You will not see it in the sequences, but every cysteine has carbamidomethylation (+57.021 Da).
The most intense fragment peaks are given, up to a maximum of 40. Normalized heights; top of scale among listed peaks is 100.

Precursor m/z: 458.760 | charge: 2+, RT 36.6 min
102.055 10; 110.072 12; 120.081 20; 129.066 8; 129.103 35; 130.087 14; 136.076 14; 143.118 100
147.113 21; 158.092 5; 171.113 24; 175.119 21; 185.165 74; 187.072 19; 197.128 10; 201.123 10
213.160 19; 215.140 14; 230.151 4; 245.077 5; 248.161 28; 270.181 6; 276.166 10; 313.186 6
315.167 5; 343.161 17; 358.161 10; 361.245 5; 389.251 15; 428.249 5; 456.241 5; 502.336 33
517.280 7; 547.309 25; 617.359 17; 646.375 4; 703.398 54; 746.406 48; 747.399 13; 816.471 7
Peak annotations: {"a2": 143.118, "y6": 746.406, "y4": 502.336, "b2": 171.113, "y1": 175.119, "y5": 617.359, "y3": 389.251, "y2": 276.166, "int(EDI)": 358.161, "imm E": 102.055, "y1-17": 158.092}
Putative peptide: AVEDILTR
How sure: very strong
Modifications: none | Theoretical neutral mass: 915.5025 Da | Share of listed intensity explained: 39% | From protein: UvrABC system protein B (uvrB, S5ZWQ8)
Looks chimeric with: VLGVGEITK, 2+, precursor 458.28. Ions: y1 147.113, b2 213.160, y2 248.161, b3 270.181, y3 361.245, y5 547.309, y6 646.375, y7 703.398

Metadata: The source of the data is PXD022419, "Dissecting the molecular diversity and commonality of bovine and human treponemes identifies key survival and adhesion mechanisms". Sample details: organism: Treponema pedis; material: cell pellet. The protease here was trypsin. The mass spectrometer used for acquisition was Q Exactive.